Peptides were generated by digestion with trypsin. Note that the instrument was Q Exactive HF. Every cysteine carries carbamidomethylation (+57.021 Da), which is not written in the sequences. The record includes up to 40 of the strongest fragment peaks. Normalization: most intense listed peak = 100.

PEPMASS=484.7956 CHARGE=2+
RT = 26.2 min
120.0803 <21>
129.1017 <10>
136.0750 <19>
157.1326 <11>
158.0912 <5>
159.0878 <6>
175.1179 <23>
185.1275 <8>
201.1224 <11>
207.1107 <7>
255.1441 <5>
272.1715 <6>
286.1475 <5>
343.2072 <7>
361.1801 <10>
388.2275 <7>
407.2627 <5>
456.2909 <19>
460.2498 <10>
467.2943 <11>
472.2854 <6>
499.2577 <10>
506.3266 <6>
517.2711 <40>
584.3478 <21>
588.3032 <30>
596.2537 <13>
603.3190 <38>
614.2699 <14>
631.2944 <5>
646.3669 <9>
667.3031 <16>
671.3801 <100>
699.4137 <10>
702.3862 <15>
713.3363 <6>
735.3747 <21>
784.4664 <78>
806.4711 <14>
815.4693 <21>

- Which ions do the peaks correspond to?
  175.1179,y1 +R
272.1715,y2 +P
343.2072,y3 +A
456.2909,y4 +L
584.3478,y5 +Q
671.3801,y6 +S
784.4664,y7 +L
185.1275,b2 +AL
158.0912,y1-NH3
255.1441,y2-NH3
157.1326,a2
201.1224,LS internal

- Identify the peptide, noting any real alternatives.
  ALLSQLAPR - 99%

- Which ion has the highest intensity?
  The ion y6 gives the peak at m/z 671.3801; it corresponds to the last 6 residues (SQLAPR), charge 1+.

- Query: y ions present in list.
  y1, y2, y3, y4, y5, y6 and y7.